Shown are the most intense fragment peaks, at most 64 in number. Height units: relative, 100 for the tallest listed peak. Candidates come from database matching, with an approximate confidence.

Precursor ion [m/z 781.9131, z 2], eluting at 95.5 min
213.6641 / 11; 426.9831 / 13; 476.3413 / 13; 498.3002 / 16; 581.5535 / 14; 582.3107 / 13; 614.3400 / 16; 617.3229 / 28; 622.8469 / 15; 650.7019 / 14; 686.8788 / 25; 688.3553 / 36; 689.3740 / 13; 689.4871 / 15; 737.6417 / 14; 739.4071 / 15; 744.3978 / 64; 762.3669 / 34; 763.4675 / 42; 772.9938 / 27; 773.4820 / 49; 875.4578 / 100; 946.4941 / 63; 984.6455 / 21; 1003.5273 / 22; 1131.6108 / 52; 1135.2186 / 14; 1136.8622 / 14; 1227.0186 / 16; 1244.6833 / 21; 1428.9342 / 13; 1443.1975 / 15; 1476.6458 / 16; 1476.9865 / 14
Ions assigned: 614.3400 = b11-NH3++; 617.3229 = y6; 622.8469 = b11++; 686.8788 = b12++; 688.3553 = y7; 744.3978 = b13++; 762.3669 = b6; 875.4578 = b7; 946.4941 = b8; 1003.5273 = b9; 1131.6108 = b10; 1244.6833 = b11
Candidates:
1. RSEEFLIAGKLQDG | high
Mods: none | Error: +1.0 ppm | Matched intensity: 55% | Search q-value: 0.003 | Neutral mass: 1561.812 Da | Order taken from the database: R1-L6

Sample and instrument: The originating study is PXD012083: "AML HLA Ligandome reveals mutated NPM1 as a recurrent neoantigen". Taxonomy: Homo sapiens. Conditions of this sample: material: peripheral blood mononuclear cells; clinical group: acute myeloid leukemia; extract: HLA-bound peptides (immunoprecipitation). Undigested sample; no protease applied. Precursors were fragmented using CID.